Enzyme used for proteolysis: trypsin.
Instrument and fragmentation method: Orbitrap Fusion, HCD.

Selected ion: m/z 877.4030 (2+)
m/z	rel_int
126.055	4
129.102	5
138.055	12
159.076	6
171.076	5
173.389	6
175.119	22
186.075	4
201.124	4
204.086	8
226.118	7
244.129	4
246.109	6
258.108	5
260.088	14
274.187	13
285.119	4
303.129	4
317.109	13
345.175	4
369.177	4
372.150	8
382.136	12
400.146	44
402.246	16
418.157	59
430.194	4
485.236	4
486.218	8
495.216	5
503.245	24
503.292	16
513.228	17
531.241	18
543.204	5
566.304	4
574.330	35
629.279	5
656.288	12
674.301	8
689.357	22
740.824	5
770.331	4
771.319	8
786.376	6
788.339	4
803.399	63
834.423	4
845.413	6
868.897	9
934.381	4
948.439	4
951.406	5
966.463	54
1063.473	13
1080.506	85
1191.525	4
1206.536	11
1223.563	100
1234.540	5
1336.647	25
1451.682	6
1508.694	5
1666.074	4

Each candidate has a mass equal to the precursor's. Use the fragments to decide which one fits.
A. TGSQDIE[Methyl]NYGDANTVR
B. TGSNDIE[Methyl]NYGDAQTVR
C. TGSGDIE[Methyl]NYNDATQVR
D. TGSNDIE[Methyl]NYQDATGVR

C = TGSGDIE[Methyl]NYNDATQVR. Compare the matched b and y ions: 5 for A, 8 for B, 21 for C and 6 for D.

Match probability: 90%
Assigned peaks: 159.076 [b2], 175.119 [y1], 246.109 [b3], 258.108 [int E[Methyl]N], 260.088 [int SGD], 274.187 [y2], 285.119 [b4-H2O], 303.129 [b4], 317.109 [int GSGD], 400.146 [b5-H2O], 402.246 [y3], 418.157 [b5], 486.218 [int DIE[Methyl]N], 503.245 [a6], 503.292 [y4], 513.228 [b6-H2O], 531.241 [b6], 574.330 [y5], 656.288 [b7-H2O], 674.301 [b7], 689.357 [y6], 770.331 [b8-H2O], 771.319 [b8-NH3], 786.376 [y7-NH3], 788.339 [b8], 803.399 [y7], 868.897 [precursor-NH3++], 934.381 [b9-NH3], 951.406 [b9], 966.463 [y8], 1063.473 [y9-NH3], 1080.506 [y9], 1206.536 [y10-NH3], 1223.563 [y10], 1336.647 [y11], 1451.682 [y12], 1508.694 [y13]